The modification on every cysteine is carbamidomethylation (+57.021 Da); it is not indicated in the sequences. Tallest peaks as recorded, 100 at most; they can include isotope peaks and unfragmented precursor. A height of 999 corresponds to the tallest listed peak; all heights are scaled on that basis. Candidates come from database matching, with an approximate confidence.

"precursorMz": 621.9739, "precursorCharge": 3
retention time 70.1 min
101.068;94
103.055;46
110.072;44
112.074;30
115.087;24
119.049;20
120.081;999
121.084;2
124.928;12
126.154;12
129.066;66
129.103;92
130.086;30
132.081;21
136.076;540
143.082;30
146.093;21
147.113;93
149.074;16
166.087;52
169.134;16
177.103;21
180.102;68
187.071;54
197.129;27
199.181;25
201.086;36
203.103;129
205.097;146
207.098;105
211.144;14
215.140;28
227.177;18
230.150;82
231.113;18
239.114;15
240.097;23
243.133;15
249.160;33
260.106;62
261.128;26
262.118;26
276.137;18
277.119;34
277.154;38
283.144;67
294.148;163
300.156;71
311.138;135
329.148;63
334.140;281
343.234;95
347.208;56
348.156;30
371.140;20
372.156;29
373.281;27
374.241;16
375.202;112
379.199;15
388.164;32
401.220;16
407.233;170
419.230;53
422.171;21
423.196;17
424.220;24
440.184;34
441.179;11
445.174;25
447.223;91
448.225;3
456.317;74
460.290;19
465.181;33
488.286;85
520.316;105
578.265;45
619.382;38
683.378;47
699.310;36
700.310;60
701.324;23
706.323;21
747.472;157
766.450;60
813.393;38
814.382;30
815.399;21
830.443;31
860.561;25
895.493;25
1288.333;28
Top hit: FGEIMQQAEFYILM(+15.99)K
ID confidence: 0.99
Other candidates: nothing close
PTMs: oxidation on M14; Elemental formula: C86H130N18O24S2; Precursor mass error: +2.8 ppm; Share of listed intensity explained: 70%; Protein match: Glycine reductase complex protein GrdC (grdC, S6A7X5); Residues: 91-105; Observed mass: 1862.900 Da; Residues whose order the peaks leave open: F1-G2, Q7-E9
Peak identities:
mz,ion
120.081,imm F
121.084,imm F 13C
129.103,y1-H2O
130.086,y1-NH3
136.076,imm Y
147.113,y1
177.103,a2
187.071,int. GE
199.181,int. IL-CO
201.086,int. AE
205.097,b2
215.140,int. EI-CO
227.177,int. IL
230.150,y2-CH4SO
243.133,int. EI
249.160,int. YI-CO
260.106,int. MQ
261.128,int. LM(+15.99)
276.137,y2-H2O
277.119,y2-NH3
277.154,int. YI
283.144,int. FY-CO
294.148,y2
300.156,int. GEI
311.138,int. FY
329.148,int. QAE
334.140,b3
343.234,y3-CH4SO
348.156,int. AEF
388.164,int. MQQ
407.233,y3
419.230,a4
422.171,int. EFY-H2O
424.220,int. FYI
440.184,int. EFY
447.223,b4
448.225,b4 13C
456.317,y4-CH4SO
520.316,y4
578.265,b5
619.382,y5-CH4SO
683.378,y5
706.323,b6
766.450,y6-CH4SO
830.443,y6
895.493,y7-CH4SO

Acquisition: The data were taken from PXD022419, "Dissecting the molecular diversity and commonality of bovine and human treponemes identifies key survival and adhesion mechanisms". Conditions of this sample: organism: Treponema pedis; material: cell pellet. Protease: trypsin. The experiment used Q Exactive as its mass spectrometer.